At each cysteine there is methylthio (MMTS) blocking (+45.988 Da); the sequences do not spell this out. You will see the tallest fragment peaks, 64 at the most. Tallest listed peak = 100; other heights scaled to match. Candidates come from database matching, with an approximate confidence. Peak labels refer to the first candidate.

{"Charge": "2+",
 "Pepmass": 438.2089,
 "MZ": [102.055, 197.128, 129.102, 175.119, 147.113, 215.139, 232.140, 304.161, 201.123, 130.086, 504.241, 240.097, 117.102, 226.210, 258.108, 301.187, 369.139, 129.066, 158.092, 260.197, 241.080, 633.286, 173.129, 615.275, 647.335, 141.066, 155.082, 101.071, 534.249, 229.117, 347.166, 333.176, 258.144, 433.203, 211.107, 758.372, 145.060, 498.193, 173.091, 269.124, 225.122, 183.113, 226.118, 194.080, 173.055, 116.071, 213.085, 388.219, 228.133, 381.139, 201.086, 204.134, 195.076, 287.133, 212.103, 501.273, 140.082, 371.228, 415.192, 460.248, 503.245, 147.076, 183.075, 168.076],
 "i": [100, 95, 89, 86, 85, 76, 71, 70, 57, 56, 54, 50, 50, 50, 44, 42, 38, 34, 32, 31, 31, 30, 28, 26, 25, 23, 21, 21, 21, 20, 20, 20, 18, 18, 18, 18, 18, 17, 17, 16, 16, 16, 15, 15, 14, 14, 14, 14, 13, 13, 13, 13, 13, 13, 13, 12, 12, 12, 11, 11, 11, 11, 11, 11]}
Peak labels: y1 = 175.119, y2 = 304.161, y3 = 433.203, y4 = 504.241, y5 = 633.286, y1-NH3 = 158.092, y2-NH3 = 287.133, y3-H2O = 415.192, y5-H2O = 615.275, b2-H2O = 225.122, a1 = 102.055, a2 = 215.139
Peptide matches: {"ELEAEER": "99%"}
Mods: none; Molecular formula: C35H58N10O16; Explained intensity: 27%; Bond coverage: 5 of 6; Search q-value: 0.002; Species: Homo sapiens; Precursor neutral mass: 874.403 Da; Order not fixed by the main ion series: E1-L2

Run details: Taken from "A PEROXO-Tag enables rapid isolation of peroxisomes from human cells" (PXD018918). Species of origin: Homo sapiens. The sample: strain: HEK293T; material: whole-cell lysate; extract: none (whole-cell digest); pool: Control-PEROXO and HA-PEROXO cells combined, high pH fractionated. Digest: trypsin. Measurements were performed with Q Exactive HF-X as the instrument.